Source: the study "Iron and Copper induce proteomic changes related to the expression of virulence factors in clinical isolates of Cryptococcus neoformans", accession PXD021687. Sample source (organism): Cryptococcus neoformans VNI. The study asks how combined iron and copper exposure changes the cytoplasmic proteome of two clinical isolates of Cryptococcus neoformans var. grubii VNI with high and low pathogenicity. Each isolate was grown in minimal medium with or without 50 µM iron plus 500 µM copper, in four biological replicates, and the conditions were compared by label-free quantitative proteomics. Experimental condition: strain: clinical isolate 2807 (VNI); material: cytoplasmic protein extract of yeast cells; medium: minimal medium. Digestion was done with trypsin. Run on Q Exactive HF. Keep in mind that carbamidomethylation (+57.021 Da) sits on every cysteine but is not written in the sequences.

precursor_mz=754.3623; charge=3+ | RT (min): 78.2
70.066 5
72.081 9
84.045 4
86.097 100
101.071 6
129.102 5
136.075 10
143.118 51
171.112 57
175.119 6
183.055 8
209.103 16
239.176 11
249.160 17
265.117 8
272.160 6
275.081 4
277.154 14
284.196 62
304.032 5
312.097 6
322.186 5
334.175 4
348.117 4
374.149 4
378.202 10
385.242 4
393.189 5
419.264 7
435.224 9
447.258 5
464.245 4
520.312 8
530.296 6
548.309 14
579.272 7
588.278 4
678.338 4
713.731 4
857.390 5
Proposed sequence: GILYTPVDQSGHNSWNVAM[Oxidation]R
Est. probability: 90%
Precursor error: -2.0 ppm
Matched intensity: 78%
From protein: Isocitrate dehydrogenase [NAD] subunit 1, mitochondrial (CNAG_07851, J9VXW3)
Observed mass: 2260.065 Da
Fragment assignments: y1 +R 175.119; y3 +AM[Oxidation] 393.189; y15^2 857.390; b2 +GI 171.112; b3 +L 284.196; b4 +Y 447.258; b5 +T 548.309; b5-18 530.296; a2 143.118; a4 419.264; a5 520.312; int(LY-28) 249.160; int(YT) 265.117; int(LY) 277.154; int(LYT) 378.202; P immonium 70.066; V immonium 72.081; Q-17 immonium 84.045; L/I immonium 86.097; Q immonium 101.071; Y immonium 136.075